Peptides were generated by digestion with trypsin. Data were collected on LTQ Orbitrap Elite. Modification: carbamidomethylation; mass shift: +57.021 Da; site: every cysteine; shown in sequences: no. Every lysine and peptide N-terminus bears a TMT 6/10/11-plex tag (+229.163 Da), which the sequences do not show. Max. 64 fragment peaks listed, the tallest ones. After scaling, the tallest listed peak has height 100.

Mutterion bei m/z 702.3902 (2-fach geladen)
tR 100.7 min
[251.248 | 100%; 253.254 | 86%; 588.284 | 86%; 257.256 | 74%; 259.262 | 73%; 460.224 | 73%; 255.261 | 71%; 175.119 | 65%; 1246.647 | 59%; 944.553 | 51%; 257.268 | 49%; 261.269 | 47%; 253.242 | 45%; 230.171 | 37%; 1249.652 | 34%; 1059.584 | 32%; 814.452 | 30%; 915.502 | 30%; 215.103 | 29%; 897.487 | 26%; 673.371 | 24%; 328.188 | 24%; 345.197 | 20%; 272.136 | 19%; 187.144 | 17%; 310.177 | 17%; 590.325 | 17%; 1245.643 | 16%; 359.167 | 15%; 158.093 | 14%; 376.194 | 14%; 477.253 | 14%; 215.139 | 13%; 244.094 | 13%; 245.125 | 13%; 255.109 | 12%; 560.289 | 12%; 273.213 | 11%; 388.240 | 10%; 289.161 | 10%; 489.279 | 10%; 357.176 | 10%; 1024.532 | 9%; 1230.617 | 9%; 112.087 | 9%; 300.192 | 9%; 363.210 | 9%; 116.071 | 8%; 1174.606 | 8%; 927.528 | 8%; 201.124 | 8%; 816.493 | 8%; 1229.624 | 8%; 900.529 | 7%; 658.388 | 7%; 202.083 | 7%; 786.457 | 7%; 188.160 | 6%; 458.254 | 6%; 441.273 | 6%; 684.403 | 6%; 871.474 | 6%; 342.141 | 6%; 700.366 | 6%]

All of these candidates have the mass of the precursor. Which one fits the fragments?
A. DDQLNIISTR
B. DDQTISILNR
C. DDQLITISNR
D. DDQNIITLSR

C: DDQLITISNR.

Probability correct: 0.99
Peaks accounted for:
- b3+, 588.28
- b2+, 460.22
- y1+, 175.12
- y8+, 944.55
- whole tag, 230.17
- y9+, 1059.58
- b5+, 814.45
- b6+, 915.50
- b6-H2O+, 897.49
- b1+, 345.20
- y2-NH3+, 272.14
- y5+, 590.33
- y3-NH3+, 359.17
- y1-NH3+, 158.09
- y3+, 376.19
- a3+, 560.29
- y2+, 289.16
- y4+, 489.28
- internal DQL, 357.18
- imm R-NH3, 112.09
- y8-NH3+, 927.53
- y7+, 816.49
- a5+, 786.46